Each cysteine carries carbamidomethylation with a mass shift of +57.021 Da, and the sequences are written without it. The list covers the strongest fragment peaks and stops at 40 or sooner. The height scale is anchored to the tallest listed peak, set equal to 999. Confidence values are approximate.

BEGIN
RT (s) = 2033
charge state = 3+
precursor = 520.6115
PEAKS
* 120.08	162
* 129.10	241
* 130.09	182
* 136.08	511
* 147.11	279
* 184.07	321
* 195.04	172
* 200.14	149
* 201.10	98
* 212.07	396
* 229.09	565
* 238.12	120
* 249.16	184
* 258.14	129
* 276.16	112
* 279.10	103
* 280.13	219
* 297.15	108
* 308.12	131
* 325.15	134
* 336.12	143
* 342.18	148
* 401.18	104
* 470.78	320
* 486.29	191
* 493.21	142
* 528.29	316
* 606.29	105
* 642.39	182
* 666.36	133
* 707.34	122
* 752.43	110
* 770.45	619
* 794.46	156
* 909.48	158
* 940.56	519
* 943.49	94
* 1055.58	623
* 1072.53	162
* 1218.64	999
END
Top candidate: NNIYDGIQRPLEK, probability 99%
Formula: C68H110N20O22
Theoretical neutral mass: 1558.8104 Da
Precursor mass error: +1.5 ppm
Bond coverage: 9 of 12
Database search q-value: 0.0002
Protein match: V-type proton ATPase catalytic subunit A (SMACR_07533, A0A8S8ZUJ3)
Location: 316-328
Protein's organism: Sordaria macrospora
Peptide ends: one end was not made by the enzyme
Residues whose order the peaks leave open: G6-I7, P10-L11
Fragment ions: 129.10 (y1-H2O+); 130.09 (y1-NH3+); 136.08 (imm(Y)); 147.11 (y1+); 201.10 (a2+); 212.07 (b2-NH3+); 229.09 (b2+); 258.14 (y2-H2O+); 276.16 (y2+); 279.10 (YD internal); 325.15 (b3-NH3+); 336.12 (YDG internal); 342.18 (b3+); 470.78 (y8++); 486.29 (y4+); 528.29 (y9++); 642.39 (y5+); 666.36 (y11++); 752.43 (y6-H2O+); 770.45 (y6+); 940.56 (y8+); 1055.58 (y9+); 1218.64 (y10+)

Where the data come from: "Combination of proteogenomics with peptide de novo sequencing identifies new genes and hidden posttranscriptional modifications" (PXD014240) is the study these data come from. Sampled organism(s): Sordaria macrospora. Digestion of the proteins employed trypsin.